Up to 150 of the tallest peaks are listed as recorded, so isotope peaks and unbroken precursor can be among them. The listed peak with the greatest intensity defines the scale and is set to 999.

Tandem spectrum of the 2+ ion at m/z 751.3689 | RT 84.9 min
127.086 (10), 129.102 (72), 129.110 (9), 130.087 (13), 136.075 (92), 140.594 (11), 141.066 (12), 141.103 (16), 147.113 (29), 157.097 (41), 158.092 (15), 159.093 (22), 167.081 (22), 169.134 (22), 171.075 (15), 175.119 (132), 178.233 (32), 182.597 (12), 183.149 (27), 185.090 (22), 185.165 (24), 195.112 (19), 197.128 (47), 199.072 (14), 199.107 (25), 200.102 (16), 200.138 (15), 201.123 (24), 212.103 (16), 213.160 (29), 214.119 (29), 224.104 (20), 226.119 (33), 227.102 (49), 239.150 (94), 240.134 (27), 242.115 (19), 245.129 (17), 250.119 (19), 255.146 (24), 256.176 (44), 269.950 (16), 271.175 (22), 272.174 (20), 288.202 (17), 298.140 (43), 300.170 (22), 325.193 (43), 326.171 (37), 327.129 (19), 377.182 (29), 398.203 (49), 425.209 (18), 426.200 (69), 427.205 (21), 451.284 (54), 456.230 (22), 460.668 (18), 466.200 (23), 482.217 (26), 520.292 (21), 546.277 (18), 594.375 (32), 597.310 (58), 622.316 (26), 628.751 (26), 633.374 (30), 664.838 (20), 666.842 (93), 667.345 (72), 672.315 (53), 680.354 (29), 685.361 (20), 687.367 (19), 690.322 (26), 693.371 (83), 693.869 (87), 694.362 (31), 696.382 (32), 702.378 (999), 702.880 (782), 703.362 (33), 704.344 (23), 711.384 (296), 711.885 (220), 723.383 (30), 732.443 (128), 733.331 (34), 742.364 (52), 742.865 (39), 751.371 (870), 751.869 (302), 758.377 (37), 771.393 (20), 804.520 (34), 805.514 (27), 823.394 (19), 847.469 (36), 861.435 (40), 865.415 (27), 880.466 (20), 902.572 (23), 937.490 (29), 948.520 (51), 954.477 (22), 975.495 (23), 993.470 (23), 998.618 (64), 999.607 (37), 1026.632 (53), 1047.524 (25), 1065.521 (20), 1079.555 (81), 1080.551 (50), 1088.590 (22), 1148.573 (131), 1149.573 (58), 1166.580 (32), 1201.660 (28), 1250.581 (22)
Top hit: VRS[+79.9663]MTDVLTMLR
Reliability: very high, 99%
Mods: phosphorylation on S3 | Elemental formula: C59H109N18O21PS2 | Monoisotopic mass: 1500.7194 Da | Precursor mass error: +2.6 ppm | Explained intensity: 55% | Bond coverage: 9 of 11 | Measured neutral mass: 1500.723 Da | Order taken from the database: V1-R2, T9-M10
Fragment matches: 158.092 y1-NH3, 175.119 y1, 185.165 VL-CO internal, 213.160 VL internal, 239.150 b2-NH3, 245.129 ML internal, 256.176 b2, 271.175 y2-NH3, 288.202 y2, 520.292 y4, 633.374 y5, 672.315 b6-H3PO4, 702.378 p-H3PO4^2, 702.880 p-H3PO4^2 iso1, 732.443 y6, 742.364 p-H2O^2, 742.865 p-H2O^2 iso1, 751.371 p^2, 751.869 p^2 iso1, 847.469 y7, 948.520 y8, 1079.555 y9, 1080.551 y9 iso1, 1148.573 y10-H3PO4, 1149.573 y10-H3PO4 iso1

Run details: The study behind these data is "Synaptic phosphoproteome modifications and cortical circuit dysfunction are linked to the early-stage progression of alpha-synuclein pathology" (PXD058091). Taxonomy: Mus musculus. Experimental condition: strain: C57; material: sensorimotor cortex homogenate; treatment: alpha-synuclein preformed fibrils; time: 3 months post-injection; extract: phosphopeptide enrichment (PolyMAC). Proteins were digested with trypsin. Acquisition: HCD on Orbitrap Fusion Lumos.